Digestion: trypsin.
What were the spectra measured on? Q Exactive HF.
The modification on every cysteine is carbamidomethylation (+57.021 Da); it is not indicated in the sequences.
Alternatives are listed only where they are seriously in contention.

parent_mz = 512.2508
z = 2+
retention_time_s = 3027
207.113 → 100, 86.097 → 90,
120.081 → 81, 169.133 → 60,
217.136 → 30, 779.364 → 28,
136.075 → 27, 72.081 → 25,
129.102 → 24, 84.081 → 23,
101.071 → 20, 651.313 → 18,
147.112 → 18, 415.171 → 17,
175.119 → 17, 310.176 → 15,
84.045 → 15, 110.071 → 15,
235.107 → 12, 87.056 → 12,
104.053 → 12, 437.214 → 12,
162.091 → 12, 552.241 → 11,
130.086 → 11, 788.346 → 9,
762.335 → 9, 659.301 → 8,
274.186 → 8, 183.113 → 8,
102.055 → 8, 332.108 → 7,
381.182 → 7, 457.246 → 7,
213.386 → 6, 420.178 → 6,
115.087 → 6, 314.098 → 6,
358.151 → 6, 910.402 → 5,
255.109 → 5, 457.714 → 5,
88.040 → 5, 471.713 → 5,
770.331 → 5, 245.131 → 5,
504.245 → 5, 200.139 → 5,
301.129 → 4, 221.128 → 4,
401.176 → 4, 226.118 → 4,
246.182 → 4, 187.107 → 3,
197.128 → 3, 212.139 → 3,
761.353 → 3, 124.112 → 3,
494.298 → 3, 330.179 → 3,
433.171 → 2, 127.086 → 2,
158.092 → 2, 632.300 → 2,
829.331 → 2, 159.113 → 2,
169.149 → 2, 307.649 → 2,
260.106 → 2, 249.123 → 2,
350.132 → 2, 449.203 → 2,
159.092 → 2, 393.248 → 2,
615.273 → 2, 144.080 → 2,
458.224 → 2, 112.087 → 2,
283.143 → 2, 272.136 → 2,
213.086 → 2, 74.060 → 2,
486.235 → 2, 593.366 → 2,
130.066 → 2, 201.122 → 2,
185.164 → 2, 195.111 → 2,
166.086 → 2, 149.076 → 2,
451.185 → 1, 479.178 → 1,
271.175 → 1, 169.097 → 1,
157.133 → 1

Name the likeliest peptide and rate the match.
LMQVDRDF (0.99)

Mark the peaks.
  72.08 V immonium
  84.05 Q-17 immonium
  86.10 L/I immonium
  88.04 D immonium
  101.07 Q immonium
  104.05 M immonium
  112.09 R-17 immonium
  120.08 F immonium
  166.09 y1
  217.14 a2
  245.13 b2
  381.18 y6-18^2
  437.21 y3
  552.24 y4
  651.31 y5
  761.35 y6-18
  762.34 y6-17
  779.36 y6
  910.40 y7

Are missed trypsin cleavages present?
missed=1; after R6.

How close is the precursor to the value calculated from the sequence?
Error +1.5 ppm vs. calculated m/z 512.2500.